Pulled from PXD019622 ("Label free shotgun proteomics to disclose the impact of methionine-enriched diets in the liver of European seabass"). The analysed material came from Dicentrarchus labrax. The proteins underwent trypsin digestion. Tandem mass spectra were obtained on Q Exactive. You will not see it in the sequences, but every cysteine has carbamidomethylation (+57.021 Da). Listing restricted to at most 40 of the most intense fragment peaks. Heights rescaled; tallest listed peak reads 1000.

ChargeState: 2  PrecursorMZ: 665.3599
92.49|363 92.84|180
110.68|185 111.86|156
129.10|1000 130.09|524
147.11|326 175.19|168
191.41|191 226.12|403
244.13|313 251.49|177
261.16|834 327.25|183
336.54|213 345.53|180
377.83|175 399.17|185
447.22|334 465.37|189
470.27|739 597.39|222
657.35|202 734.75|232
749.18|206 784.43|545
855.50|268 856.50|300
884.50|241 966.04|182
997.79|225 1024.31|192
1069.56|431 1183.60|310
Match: RVVDSLNVGENK (fairly high)
PTMs: none
Monoisotopic mass: 1328.7048 Da
Matched intensity: 52%
Bond coverage: 5 of 11
Measured neutral mass: 1328.705 Da
Residues whose order the peaks leave open: R1-D4, S5-N7, G9-E10
Assignments: 129.10 -> y1-H2O, 130.09 -> y1-NH3, 147.11 -> y1, 244.13 -> y2-NH3, 261.16 -> y2, 327.25 -> a3, 447.22 -> y4, 470.27 -> b4, 784.43 -> b7, 1069.56 -> b10, 1183.60 -> b11